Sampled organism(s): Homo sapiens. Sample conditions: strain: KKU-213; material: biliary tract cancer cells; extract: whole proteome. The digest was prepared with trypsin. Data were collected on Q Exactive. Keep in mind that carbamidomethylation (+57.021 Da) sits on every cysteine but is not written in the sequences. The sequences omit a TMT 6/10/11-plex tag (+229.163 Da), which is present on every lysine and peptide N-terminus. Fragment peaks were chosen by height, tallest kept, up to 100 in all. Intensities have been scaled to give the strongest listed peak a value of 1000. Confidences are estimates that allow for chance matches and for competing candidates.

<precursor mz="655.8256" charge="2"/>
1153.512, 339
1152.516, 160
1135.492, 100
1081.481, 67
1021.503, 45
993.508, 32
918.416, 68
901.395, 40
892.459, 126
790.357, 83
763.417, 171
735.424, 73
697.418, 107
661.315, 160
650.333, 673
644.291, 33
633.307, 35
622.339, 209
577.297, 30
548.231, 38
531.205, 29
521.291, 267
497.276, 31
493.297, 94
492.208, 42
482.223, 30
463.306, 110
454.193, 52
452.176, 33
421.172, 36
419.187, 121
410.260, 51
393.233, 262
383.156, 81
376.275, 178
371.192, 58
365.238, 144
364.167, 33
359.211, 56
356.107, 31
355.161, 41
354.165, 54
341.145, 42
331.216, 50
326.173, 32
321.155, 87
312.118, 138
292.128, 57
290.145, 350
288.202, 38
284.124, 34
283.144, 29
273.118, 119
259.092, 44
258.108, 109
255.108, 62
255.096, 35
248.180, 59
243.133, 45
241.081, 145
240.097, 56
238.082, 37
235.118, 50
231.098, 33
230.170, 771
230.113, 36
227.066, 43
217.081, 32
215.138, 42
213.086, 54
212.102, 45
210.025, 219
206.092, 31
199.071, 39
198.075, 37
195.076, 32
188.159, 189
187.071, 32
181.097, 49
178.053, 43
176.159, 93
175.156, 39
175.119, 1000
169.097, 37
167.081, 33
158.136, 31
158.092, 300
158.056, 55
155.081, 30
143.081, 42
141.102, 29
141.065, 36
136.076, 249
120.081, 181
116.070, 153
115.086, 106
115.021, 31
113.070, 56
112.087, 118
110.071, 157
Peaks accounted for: 175.119 = y1 +R, 290.145 = y2 +D, 419.187 = y3 +E, 548.231 = y4 +E, 661.315 = y5 +I, 790.357 = y6 +E, 918.416 = y7 +Q, 393.233 = b1 +Y, 521.291 = b2 +Q, 650.333 = b3 +E, 763.417 = b4 +I, 892.459 = b5 +E, 1021.503 = b6 +E, 158.092 = y1-NH3, 273.118 = y2-NH3, 531.205 = y4-NH3, 644.291 = y5-NH3, 901.395 = y7-NH3, 633.307 = b3-NH3, 365.238 = a1, 493.297 = a2, 622.339 = a3, 735.424 = a4, 993.508 = a6, 215.138 = EI-CO internal, 230.113 = QE-CO internal, 231.098 = EE-CO internal, 240.097 = QE-H2O internal, 241.081 = EE-H2O internal, 243.133 = EI internal, 258.108 = QE internal, 259.092 = EE internal, 371.192 = QEI internal, 112.087 = R-NH3 immonium, 136.076 = Y immonium, 230.170 = intact tag
Top candidate: YQEIEEDR
Confidence in the match: secure
Mods: only the fixed ones
Formula: C53[13C]4H88N13[15N]O21
Calculated monoisotopic mass: 1309.6353 Da
Precursor mass error: +1.0 ppm
Explained intensity: 59%
Bonds covered: 7 of 7
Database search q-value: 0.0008
Source protein: Coiled-coil domain-containing protein 9 (CCDC9, Q9Y3X0)
Observed mass: 1309.637 Da
Order not shown by the fragments: none